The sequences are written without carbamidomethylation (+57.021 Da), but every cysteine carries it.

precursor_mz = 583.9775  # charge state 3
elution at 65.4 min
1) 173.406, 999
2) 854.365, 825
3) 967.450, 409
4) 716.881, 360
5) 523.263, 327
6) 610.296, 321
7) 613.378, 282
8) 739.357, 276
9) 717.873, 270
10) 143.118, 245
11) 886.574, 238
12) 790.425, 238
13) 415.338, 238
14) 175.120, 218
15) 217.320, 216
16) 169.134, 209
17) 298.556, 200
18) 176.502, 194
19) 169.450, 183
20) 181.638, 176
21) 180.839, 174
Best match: GIFPVIGVIDESGYQR, probability 0.90
Modified residues: none; Calculated monoisotopic mass: 1748.9097 Da; Bonds covered: 6 of 15; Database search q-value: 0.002; From protein: Proteasome subunit beta (prcB, A0A0D8FX72); Position in protein: 230-245; Species: Ferrimicrobium acidiphilum
Peak assignments: a2 (143.118); y1 (175.120); y4 (523.263); y5 (610.296); y13(2+) (716.881); y7 (854.365); y8 (967.450)

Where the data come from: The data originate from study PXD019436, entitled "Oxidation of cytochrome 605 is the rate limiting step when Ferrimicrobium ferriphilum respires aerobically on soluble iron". Sampled organism(s): Ferrimicrobium acidiphilum DSM 19497. Experimental condition: strain: DSM 19497; material: cells. The peptides come from proteins digested with trypsin. The fragmentation method was HCD, and the measurements were made on Orbitrap Fusion.